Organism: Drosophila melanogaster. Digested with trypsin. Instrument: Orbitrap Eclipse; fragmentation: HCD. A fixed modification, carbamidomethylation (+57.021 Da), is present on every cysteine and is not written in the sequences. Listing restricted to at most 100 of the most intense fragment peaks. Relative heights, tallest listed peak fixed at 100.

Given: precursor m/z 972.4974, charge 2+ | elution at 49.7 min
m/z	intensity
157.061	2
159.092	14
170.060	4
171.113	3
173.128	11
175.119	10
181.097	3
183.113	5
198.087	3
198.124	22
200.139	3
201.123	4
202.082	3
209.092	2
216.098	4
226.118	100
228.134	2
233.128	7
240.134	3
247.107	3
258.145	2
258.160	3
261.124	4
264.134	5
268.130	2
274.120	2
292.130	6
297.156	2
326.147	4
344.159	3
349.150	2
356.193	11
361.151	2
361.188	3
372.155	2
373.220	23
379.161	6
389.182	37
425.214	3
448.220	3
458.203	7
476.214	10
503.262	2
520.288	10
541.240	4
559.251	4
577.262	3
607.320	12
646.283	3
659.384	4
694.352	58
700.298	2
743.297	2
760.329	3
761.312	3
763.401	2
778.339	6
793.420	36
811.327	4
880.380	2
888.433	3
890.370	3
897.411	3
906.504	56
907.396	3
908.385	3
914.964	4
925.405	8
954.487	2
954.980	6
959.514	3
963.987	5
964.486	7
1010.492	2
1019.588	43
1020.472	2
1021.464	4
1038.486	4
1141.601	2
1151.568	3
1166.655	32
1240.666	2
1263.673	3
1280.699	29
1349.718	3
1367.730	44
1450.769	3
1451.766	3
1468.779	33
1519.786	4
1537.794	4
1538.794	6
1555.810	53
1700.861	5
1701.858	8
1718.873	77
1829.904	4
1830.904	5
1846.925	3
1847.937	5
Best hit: PQYSTSNFILVSSFPTR (confidence 99%)
Molecular formula: C89H134N22O27 | Calculated monoisotopic mass: 1942.9789 Da | Explained intensity: 86% | Bonds covered: 15 of 16 | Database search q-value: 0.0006
Fragment ions:
* 175.119 = y1
* 198.124 = a2
* 202.082 = internal SN
* 209.092 = b2-NH3
* 226.118 = b2
* 264.134 = internal QY-CO
* 292.130 = internal QY
* 349.150 = internal SNF
* 356.193 = y3-NH3
* 361.151 = internal QYS-H2O
* 361.188 = a3
* 372.155 = b3-NH3
* 373.220 = y3
* 379.161 = internal QYS
* 389.182 = b3
* 448.220 = a4
* 458.203 = b4-H2O
* 476.214 = b4
* 503.262 = y4-NH3
* 520.288 = y4
* 559.251 = b5-H2O
* 577.262 = b5
* 607.320 = y5
* 646.283 = b6-H2O
* 694.352 = y6
* 760.329 = b7-H2O
* 761.312 = b7-NH3
* 778.339 = b7
* 793.420 = y7
* 897.411 = a8
* 906.504 = y8
* 907.396 = b8-H2O
* 908.385 = b8-NH3
* 914.964 = y16-H2O^2+
* 925.405 = b8
* 963.987 = precursor-NH3^2+
* 964.486 = precursor-NH3^2+ iso1
* 1010.492 = a9
* 1019.588 = y9
* 1020.472 = b9-H2O
* 1021.464 = b9-NH3
* 1038.486 = b9
* 1151.568 = b10
* 1166.655 = y10
* 1263.673 = y11-NH3
* 1280.699 = y11
* 1349.718 = y12-H2O
* 1367.730 = y12
* 1450.769 = y13-H2O
* 1451.766 = y13-H2O iso1
* 1468.779 = y13
* 1537.794 = y14-H2O
* 1538.794 = y14-NH3
* 1555.810 = y14
* 1700.861 = y15-H2O
* 1701.858 = y15-NH3
* 1718.873 = y15
* 1829.904 = y16-NH3
* 1830.904 = y16-NH3 iso1
* 1846.925 = y16
* 1847.937 = y16 iso1